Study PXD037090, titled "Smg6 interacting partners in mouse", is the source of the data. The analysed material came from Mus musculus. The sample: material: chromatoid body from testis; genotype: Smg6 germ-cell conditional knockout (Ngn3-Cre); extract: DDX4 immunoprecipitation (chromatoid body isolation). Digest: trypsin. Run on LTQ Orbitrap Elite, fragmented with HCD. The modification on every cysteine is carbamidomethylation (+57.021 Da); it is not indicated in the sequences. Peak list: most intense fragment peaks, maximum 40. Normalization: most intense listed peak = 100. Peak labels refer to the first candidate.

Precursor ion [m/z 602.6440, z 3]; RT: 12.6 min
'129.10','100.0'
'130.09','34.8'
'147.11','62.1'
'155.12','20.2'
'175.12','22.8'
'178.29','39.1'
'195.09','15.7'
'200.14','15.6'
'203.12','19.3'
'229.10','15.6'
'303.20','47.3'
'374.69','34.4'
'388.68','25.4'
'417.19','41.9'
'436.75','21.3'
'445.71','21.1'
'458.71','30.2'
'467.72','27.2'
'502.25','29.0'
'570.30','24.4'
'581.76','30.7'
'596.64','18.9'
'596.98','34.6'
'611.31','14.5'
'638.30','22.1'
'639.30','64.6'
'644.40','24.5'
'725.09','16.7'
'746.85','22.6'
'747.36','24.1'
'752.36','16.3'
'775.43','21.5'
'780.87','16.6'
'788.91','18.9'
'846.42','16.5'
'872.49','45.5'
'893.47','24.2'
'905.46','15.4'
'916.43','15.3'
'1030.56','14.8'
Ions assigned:
147.11: y1+
303.20: y3+
644.40: y6+
775.43: y7+
872.49: y8+
436.75: y8++
1030.56: y10+
502.25: b4+
639.30: b5+
388.68: b6++
417.19: b7++
467.72: b8++
581.76: b10++
638.30: b11++
752.36: b13++
780.87: b14++
129.10: y1-H2O+
130.09: y1-NH3+
916.43: b8-H2O+
458.71: b8-H2O++
203.12: a2+
596.64: parent-H2O+++
195.09: internal HG
229.10: internal PM
570.30: internal PMLLD
596.98: parent-H2O+++ isotope
Best hit: VMDRHHGTPMLLDGVK (0.99)
Chemical formula: C77H128N24O22S2
Monoisotopic mass: 1804.9076 Da
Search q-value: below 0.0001
Protein: Adipose-secreted signaling protein (Adissp, Q9D1K7)
Residues: 140-155
Organism: Mus musculus
Neutral mass: 1804.910 Da